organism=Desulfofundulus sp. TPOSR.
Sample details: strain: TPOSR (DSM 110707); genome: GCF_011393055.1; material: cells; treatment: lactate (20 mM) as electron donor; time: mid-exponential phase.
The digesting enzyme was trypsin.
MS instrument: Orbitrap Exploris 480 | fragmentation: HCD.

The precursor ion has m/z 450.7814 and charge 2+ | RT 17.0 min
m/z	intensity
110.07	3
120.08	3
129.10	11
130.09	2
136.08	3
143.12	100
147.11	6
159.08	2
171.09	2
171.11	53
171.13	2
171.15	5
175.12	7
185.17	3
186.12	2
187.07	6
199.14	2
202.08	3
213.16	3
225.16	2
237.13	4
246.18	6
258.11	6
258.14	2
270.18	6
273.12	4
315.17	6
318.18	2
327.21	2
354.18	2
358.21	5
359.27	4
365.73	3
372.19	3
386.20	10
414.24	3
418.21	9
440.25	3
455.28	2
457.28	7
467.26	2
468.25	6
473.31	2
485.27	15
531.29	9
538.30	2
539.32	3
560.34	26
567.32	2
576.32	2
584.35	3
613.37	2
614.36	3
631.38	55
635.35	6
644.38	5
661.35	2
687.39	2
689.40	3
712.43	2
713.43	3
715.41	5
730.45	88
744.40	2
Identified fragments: y1 +K = 147.11 | y2 +V = 246.18 | y3 +L = 359.27 | y4 +N = 473.31 | y5 +S = 560.34 | y6 +A = 631.38 | y7 +V = 730.45 | y7 2+ = 365.73 | b2 +AV = 171.11 | b3 +V = 270.18 | y1-H2O = 129.10 | y1-NH3 = 130.09 | y6-H2O = 613.37 | y6-NH3 = 614.36 | y7-H2O = 712.43 | y7-NH3 = 713.43 | a2 = 143.12 | int(AS) = 159.08 | int(VV-CO) = 171.15 | int(LV-CO) = 185.17 | int(VV) = 199.14 | int(SN) = 202.08 | int(LV) = 213.16 | int(ASN) = 273.12 | int(SNL) = 315.17 | int(VASN) = 372.19 | int(ASNL) = 386.20 | int(SNLV) = 414.24
Potential peptides:
#1 AVVASNLVK | very strong, 99%
Modified residues: none; Monoisotopic mass: 899.5440 Da; Bonds covered: 7 of 8; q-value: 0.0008; From protein: Arginine biosynthesis bifunctional protein ArgJ (argJ, A0A1M6J1Z7); Location: 302-310